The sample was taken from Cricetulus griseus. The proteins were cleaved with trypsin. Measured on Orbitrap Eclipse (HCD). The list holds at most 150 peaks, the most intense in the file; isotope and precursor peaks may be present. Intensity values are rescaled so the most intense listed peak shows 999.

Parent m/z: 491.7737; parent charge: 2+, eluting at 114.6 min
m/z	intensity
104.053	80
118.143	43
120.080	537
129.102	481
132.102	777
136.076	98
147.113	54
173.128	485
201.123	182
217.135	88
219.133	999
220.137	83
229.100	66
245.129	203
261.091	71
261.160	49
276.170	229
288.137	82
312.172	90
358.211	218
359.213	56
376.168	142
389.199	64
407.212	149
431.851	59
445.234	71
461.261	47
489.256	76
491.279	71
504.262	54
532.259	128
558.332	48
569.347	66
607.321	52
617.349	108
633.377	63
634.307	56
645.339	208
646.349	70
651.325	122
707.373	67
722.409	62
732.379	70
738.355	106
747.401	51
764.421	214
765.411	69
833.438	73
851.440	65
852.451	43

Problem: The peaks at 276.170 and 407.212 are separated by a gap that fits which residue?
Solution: It works out to 131.042, which fits methionine (M) (residue mass 131.040).

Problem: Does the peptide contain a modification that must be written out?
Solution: No reportable modification.

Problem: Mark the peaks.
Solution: y2+ 219.133, y1+ 132.102, imm F 120.080, b2+ 276.170, internal PFL 358.211, b6+ 764.421, internal PF 245.129, y2-H2O+ 201.123, b3+ 407.212, internal MPF 376.168, b5+ 651.325, internal PF-CO 217.135, y2+ 13C 220.137, imm M 104.053, b7-H2O+ 833.438, y6+ 707.373, internal MP 229.100, b7+ 851.440, b3-H2O+ 389.199, internal PFL 13C 359.213, b5-NH3+ 634.307, b4+ 504.262, b6-NH3+ 747.401, internal FL 261.160, y5-H2O+ 558.332, b7+ 13C 852.451

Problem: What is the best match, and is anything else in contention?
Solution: {"FKMPFLSI": "99%"}

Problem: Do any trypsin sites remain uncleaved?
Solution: Cleavage did not occur after K2; the total is 1.

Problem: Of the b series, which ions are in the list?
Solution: b2, b3, b4, b5, b6 and b7.